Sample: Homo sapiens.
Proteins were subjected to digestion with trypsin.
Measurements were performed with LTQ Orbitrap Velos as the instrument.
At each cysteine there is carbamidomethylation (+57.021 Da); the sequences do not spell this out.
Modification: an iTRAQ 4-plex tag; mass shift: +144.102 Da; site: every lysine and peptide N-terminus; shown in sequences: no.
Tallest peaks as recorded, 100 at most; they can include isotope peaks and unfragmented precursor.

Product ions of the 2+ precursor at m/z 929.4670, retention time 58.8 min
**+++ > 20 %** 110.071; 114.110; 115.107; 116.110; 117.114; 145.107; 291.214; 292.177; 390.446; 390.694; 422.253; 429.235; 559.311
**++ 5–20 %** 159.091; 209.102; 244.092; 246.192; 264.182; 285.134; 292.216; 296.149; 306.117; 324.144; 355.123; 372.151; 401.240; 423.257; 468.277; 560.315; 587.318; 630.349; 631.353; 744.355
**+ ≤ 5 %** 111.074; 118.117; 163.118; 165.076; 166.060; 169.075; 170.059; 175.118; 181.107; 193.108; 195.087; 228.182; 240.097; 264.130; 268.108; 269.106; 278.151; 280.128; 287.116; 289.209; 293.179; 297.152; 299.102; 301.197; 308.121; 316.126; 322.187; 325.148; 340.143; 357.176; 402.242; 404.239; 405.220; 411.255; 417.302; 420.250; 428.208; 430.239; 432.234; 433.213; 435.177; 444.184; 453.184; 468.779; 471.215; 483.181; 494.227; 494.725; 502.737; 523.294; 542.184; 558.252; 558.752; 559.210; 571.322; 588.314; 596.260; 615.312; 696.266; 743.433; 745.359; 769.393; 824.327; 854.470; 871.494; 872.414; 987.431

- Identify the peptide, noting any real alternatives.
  {"FHWEQDQIAHMK": "confident"}

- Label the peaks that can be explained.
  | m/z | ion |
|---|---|
| 115.107 | tag reporter |
| 116.110 | tag reporter |
| 114.110 | tag reporter |
| 117.114 | tag reporter |
| 422.253 | y2 |
| 291.214 | y1 |
| 110.071 | immonium H |
| 559.311 | y3 |
| 145.107 | tag ion |
| 429.235 | b2 |
| 292.177 | b1 |
| 630.349 | y4 |
| 296.149 | internal HW-CO |
| 324.144 | internal HW |
| 401.240 | a2 |
| 423.257 | y2 13C |
| 159.091 | immonium W |
| 264.182 | a1 |
| 560.315 | y3 13C |
| 244.092 | internal QD |
| 744.355 | b4 |
| 587.318 | a3 |
| 372.151 | internal QDQ |
| 292.216 | y1 13C |
| 209.102 | internal AH |
| 631.353 | y4 13C |
| 435.177 | internal HWE-H2O |
| 269.106 | internal HM |
| 430.239 | b2 13C |
| 615.312 | b3 |
| 743.433 | y5 |
| 340.143 | internal AHM |
| 987.431 | b6 |
| 494.227 | b6++ |
| 293.179 | b1 13C |
| 316.126 | internal WE |
| 854.470 | y6-NH3 |
| 111.074 | immonium H 13C |
| 181.107 | internal AH-CO |
| 297.152 | internal HW-CO 13C |
| 872.414 | b5 |
| 325.148 | internal HW 13C |
| 118.117 | tag reporter 13C |
| 428.208 | internal DQIA |
| 453.184 | internal HWE |
| 322.187 | internal IAH |
| 558.752 | b7++ 13C |
| 558.252 | b7++ |
| 559.210 | internal WEQD |
| 402.242 | a2 13C |
| 494.725 | b6++ 13C |
| 404.239 | y2-H2O |
| 871.494 | y6 |
| 357.176 | internal DQI |
| 588.314 | a3 13C |
| 745.359 | b4 13C |
| 444.184 | internal WEQ |

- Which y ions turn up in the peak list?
  y1, y2, y3, y4, y5 and y6.

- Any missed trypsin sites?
  No, none.